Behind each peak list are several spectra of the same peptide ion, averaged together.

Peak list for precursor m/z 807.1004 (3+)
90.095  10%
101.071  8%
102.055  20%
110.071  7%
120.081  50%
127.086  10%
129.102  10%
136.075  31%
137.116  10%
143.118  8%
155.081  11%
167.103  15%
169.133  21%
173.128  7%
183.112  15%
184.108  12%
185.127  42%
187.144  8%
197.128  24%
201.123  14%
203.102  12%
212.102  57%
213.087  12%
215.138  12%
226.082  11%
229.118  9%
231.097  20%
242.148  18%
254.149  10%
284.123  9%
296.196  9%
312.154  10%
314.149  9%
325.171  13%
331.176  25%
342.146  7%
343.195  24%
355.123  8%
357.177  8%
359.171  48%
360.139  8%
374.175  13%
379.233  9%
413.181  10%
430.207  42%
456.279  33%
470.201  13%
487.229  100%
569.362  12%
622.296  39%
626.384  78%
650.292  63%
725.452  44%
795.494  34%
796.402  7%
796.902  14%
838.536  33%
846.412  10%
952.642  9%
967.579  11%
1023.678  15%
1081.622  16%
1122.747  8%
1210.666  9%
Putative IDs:
  NGFA[Trimethyl]GYPVVTEENELVGIITGR[Trimethyl] (confidence 60%)
  QTLIDHLNQKNSGPDKLTLQR (confidence 10%)
Identified fragments (best match):
- immonium E, 102.055
- immonium F, 120.081
- immonium Y, 136.075

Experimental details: Origin (species): Escherichia coli. Ions fragmented via HCD.